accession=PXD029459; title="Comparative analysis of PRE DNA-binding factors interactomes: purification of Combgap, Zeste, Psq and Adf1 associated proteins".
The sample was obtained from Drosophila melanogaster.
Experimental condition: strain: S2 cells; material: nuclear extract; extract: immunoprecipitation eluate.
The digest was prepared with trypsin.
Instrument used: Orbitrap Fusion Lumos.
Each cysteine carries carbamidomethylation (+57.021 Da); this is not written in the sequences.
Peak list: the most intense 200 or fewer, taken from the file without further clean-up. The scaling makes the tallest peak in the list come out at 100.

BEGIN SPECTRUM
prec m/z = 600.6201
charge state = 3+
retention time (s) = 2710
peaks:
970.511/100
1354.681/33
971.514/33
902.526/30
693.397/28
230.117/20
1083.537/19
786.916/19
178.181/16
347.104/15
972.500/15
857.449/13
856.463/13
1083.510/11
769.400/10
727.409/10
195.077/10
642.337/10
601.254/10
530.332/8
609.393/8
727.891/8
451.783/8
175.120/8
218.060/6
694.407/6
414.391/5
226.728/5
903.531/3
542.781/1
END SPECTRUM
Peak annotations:
1354.681  y11
1083.537  y8
347.104  b3
769.400  y6
642.337  y10++
175.120  y1
218.060  b2
Rank 1: CGEVASIWQEHLSQR (0.99)
Formula: C76H118N24O25S; Calculated mass: 1798.8421 Da; Backbone bonds with an ion: 7 of 14; Protein match: Protein lava lamp (lva, Q8MSS1); Location: 2461-2475; Order not shown by the fragments: C1-G2, S6-I7, W8-Q9, E10-Q14